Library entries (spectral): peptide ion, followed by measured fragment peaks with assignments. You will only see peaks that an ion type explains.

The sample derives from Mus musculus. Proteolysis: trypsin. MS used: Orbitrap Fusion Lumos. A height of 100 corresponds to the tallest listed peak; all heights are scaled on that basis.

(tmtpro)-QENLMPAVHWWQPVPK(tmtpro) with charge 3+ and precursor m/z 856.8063
[110.0708,28] immonium H
[159.0911,6] immonium W
[169.0966,8] internal PA
[296.1501,6] internal HW-CO
[305.2136,20] whole tag
[324.1449,8] internal HW
[433.2720,9] b1
[451.3189,35] y1
[548.3717,100] y2
[676.3569,25] b3
[744.4932,19] y4
[761.4457,7] a4
[789.4411,51] b4
[920.4803,62] b5
[1088.5702,20] b7
[1187.6373,22] b8
[1324.6975,15] b9
ID confidence: 0.99

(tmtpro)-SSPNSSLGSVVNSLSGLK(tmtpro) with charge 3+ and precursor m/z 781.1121
[305.2138,43] whole tag
[451.3193,100] y1
[479.2777,16] b2
[564.4034,12] y2
[621.4247,20] y3
[690.3729,10] b4
[708.4564,31] y4
[846.4260,40] b6-H2O
[864.4362,19] b6
[977.5218,12] b7
[1103.5635,17] b9-H2O
[1121.5739,13] b9
ID confidence: 0.99